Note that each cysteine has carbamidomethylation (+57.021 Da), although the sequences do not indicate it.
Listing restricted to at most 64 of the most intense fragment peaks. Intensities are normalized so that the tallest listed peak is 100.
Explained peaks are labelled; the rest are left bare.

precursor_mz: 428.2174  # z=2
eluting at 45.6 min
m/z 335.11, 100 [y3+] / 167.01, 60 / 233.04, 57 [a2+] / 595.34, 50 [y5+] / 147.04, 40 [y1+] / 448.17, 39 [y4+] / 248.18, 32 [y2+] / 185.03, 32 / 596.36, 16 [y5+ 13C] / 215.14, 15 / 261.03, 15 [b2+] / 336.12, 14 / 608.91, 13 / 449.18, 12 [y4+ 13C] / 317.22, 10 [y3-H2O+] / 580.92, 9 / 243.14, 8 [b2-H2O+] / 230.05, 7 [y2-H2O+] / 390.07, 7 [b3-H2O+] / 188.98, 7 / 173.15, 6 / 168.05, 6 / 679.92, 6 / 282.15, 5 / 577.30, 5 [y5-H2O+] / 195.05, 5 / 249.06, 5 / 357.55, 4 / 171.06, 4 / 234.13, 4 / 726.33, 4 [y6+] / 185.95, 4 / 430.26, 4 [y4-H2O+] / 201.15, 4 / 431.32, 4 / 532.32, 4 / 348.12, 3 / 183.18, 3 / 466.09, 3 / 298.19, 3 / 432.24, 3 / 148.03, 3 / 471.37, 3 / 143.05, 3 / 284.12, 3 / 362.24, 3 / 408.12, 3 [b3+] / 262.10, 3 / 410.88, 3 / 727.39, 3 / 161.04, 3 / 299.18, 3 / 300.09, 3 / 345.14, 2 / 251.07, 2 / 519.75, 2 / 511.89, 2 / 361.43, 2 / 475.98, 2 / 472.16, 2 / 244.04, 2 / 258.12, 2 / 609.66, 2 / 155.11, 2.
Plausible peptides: {"EMFISTK": "almost certain, 99%"}
Elemental formula: C38H62N8O12S | Calculated mass: 854.4208 Da | Precursor mass error: -0.6 ppm | Bonds covered: 6 of 6 | Protein match: Acetate kinase (ackA, D6GU68) | Precursor neutral mass: 854.420 Da | Residues the ladder does not order: none

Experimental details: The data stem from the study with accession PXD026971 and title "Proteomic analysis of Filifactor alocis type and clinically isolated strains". Material from Filifactor alocis was analysed. Plate-grown cells (FAA, anaerobic, 3 days) suspended in PBS, digested with PreOmics iST kit; nano-LC C18 (EASY-Spray) 110 min gradient, Orbitrap Fusion DDA, HCD ion trap MS/MS; pooled reference sample for Progenesis label-free quantification. Sample conditions: material: cells; medium: fastidious anaerobe agar; time: 3 days; extract: tryptic digest (PreOmics iST). Proteolytic enzyme: trypsin. Note that the data were acquired on Orbitrap Fusion with HCD fragmentation. The fragment scans are low resolution (about ±0.5 m/z).